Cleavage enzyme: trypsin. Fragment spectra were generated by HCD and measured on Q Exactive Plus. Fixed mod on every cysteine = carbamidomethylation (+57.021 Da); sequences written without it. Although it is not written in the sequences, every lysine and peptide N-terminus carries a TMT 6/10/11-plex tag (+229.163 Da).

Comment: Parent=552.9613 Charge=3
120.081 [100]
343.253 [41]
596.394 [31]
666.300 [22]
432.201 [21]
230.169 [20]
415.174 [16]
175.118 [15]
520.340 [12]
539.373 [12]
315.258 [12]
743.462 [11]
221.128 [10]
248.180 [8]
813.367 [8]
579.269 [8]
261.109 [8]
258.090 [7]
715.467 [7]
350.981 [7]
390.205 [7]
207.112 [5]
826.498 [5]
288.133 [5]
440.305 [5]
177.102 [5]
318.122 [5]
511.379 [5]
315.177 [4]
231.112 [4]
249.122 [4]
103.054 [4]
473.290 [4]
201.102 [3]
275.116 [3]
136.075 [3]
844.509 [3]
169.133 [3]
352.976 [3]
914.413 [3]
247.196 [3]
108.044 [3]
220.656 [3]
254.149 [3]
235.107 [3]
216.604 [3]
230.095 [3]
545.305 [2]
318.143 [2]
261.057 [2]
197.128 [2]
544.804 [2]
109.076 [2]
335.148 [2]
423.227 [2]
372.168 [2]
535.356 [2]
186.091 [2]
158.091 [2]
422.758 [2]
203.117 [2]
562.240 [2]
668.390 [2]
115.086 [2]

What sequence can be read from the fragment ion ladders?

Charge 3+ and m/z 552.9613 put the neutral mass of the precursor at 1655.862 Da.

y series from the C-terminal end, starting value H2O + H+ (19.018):
y1 175.118: +156.100 = R
y2 335.148: +160.030 = C(+57.02)
y3 432.201: +97.053 = P
y4 579.269: +147.068 = F
y5 666.300: +87.031 = S
y6 813.367: +147.067 = F
y7 914.413: +101.046 = T
From the last y ion to the intact peptide (MH+): 742.46 = a stretch of undetermined residues

b ladder from the N-terminus, baseline proton = 1.007:
b1 343.253: +342.246 = L/I with the terminal +229.16
b2 440.305: +97.052 = P
b3 539.373: +99.068 = V
b4 596.394: +57.021 = G
b5 743.462: +147.068 = F
b6 844.509: +101.047 = T

The matching peptide is LPVGFTFSFPCR; 1655.870 Da is its calculated mass. The masses do not tell L from I, so that choice is not read from the ladders.

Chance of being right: 0.99
Fragment matches: 120.081 -> imm. F | 158.091 -> y1-17 | 169.133 -> int PV-28 | 175.118 -> y1 | 197.128 -> int PV | 207.112 -> int FS-28 | 216.604 -> y3^2+ | 221.128 -> int FT-28 | 230.095 -> int PC-28 | 230.169 -> whole tag | 231.112 -> int FT-18 | 235.107 -> int FS | 249.122 -> int FT | 254.149 -> int PVG | 258.090 -> int PC | 315.258 -> a1 | 318.122 -> y2-17 | 335.148 -> y2 | 343.253 -> b1 | 415.174 -> y3-17 | 432.201 -> y3 | 440.305 -> b2 | 511.379 -> a3 | 539.373 -> b3 | 562.240 -> y4-17 | 579.269 -> y4 | 596.394 -> b4 | 666.300 -> y5 | 715.467 -> a5 | 743.462 -> b5 | 813.367 -> y6 | 826.498 -> b6-18 | 844.509 -> b6 | 914.413 -> y7